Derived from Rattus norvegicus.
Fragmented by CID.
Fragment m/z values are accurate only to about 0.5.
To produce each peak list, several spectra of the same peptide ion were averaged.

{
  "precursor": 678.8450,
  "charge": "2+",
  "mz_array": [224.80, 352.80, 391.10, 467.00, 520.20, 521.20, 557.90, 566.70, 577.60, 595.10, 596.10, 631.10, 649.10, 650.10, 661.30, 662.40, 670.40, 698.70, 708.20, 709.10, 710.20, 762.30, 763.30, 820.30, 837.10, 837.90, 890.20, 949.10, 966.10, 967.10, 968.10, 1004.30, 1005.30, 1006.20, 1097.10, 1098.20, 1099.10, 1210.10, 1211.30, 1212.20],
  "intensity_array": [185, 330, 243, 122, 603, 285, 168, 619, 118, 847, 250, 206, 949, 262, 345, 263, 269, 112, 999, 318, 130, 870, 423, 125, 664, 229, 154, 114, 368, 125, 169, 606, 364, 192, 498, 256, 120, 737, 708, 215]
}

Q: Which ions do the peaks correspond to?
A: {"y3 +MLK": 391.10, "y4 +E": 520.20, "y5 +E": 649.10, "y6 +L": 762.30, "y7 +Q": 890.20, "y8 +N": 1004.30, "y9++ +Q": 566.70, "b2 +Q[-17.0265]I": 224.80, "b3 +Q": 352.80, "b4 +N": 467.00, "b5 +Q": 595.10, "b6 +L": 708.20, "b7 +E": 837.10, "b8 +E": 966.10, "b9 +M": 1097.10, "y5-H2O": 631.10, "b7-NH3": 820.30, "b8-NH3": 949.10, "y4 iso1": 521.20, "b5 iso1": 596.10, "y5 iso1": 650.10, "b6 iso1": 709.10, "y6 iso1": 763.30, "b7 iso1": 837.90, "b8 iso1": 967.10, "y8 iso1": 1005.30, "b9 iso1": 1098.20}

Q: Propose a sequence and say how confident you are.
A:
  Q[-17.0265]IQNQLEEMLK | 0.99

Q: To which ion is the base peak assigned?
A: m/z 708.20 corresponds to b6, i.e. the first 6 residues (QIQNQL), charge 1+.

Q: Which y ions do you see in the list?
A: y3, y4, y5, y6, y7, y8 and y9.